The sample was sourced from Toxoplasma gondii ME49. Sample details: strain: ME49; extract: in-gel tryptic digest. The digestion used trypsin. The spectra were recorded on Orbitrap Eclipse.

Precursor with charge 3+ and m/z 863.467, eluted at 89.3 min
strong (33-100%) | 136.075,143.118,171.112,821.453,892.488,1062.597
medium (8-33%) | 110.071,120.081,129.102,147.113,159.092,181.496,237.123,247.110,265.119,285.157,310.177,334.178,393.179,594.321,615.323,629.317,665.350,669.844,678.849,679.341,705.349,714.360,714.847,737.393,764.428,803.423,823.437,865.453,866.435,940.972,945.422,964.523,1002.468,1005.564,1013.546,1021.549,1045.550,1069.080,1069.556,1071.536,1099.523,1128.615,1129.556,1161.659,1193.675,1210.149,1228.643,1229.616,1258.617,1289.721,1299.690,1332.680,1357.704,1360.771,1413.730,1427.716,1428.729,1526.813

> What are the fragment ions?
y8 821.453; y9 892.488; y11 1062.597; Imm-Y 136.075; b2 171.112; a2 143.118; y7 764.428; y5 594.321; y14 1289.721; b3 334.178; y22^2 1013.546; y12 1161.659; b12 1228.643; b15 M+1 1428.729; y10 1005.564; YT internal 265.119; b15 1427.716; y2 310.177; y1 147.113; y23-NH3^2 1069.080; y11-NH3 1045.550; y15 1360.771; b14^2 678.849; b13 1299.690; YTQ internal 393.179; IGN internal 285.157; b15^2 714.360; b16 1526.813; b14-H2O^2 669.844; YT-CO internal 237.123; b15-H2O^2 705.349; y1-H2O 129.102; Imm-H 110.071; YT-H2O internal 247.110

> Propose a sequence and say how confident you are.
AVYTQGTSVHALAGAVGLAGGIGNLYK
Estimated probability: 99%